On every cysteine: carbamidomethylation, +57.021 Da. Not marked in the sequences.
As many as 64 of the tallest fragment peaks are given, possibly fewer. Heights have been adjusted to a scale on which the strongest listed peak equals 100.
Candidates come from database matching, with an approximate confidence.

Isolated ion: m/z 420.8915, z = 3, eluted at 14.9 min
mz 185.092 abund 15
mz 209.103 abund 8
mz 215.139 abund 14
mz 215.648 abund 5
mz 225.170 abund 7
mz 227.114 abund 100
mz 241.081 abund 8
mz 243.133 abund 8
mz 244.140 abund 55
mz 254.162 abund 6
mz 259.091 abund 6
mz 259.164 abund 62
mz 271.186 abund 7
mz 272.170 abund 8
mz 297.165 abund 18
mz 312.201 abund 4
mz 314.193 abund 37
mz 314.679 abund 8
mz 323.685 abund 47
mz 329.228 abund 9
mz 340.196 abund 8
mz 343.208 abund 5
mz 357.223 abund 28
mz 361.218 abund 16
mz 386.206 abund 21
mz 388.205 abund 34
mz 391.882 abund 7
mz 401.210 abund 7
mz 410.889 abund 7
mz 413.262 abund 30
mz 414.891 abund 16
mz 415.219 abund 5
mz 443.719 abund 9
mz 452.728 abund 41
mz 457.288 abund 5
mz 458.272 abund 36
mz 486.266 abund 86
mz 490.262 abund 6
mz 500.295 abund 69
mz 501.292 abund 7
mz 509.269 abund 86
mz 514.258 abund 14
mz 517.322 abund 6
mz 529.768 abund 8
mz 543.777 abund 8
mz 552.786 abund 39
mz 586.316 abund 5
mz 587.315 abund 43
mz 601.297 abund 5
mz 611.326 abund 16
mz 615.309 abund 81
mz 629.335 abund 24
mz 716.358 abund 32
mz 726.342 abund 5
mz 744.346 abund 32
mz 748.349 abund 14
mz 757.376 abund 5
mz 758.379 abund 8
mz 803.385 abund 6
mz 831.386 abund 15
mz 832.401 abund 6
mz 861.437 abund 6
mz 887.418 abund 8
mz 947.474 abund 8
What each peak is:
215.648  y_3^2 +VRR
517.322  y_4 +S
259.164  y_4^2
323.685  y_5^2 +E
388.205  y_6^2 +E
452.728  y_7^2 +E
509.269  y_8^2 +I
587.315  y_9^2 +R
391.882  y_9^3
244.140  b_2 +SR
357.223  b_3 +I
486.266  b_4 +E
615.309  b_5 +E
744.346  b_6 +E
831.386  b_7 +S
543.777  b_9^2 +VR
314.193  y_2-NH3
413.262  y_3-NH3
500.295  y_4-NH3
629.335  y_5-NH3
314.679  y_5-H2O^2
758.379  y_6-NH3
887.418  y_7-NH3
443.719  y_7-H2O^2
227.114  b_2-NH3
340.196  b_3-NH3
726.342  b_6-H2O
329.228  a_3
458.272  a_4
716.358  a_6
803.385  a_7
414.891  parent-H2O^3
415.219  parent-NH3^3
215.139  int(IE-CO)
241.081  int(EE-H2O)
243.133  int(IE)
259.091  int(EE)
343.208  int(SVR)
Putative peptide: SRIEEESVRR - good, 90%
Mods: none; Formula: C50H89N19O19; Intensity explained: 80%; Backbone bonds with an ion: 8 of 9; From protein: C2 domain-containing protein (LMXM_14_1440, E9APZ2); Stretches of unproven order: V8-R9

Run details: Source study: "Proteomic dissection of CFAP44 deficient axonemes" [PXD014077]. Sample from Leishmania mexicana MHOM/GT/2001/U1103. The sample: strain: MHOM/GT/2001/U1103 Cas9 T7; material: flagellar skeletons (axonemes) of promastigotes; genotype: parental (Cas9 T7); extract: detergent- and salt-insoluble flagellar skeleton fraction. Digestion: trypsin. The instrument was Q Exactive, and the fragmentation method was HCD.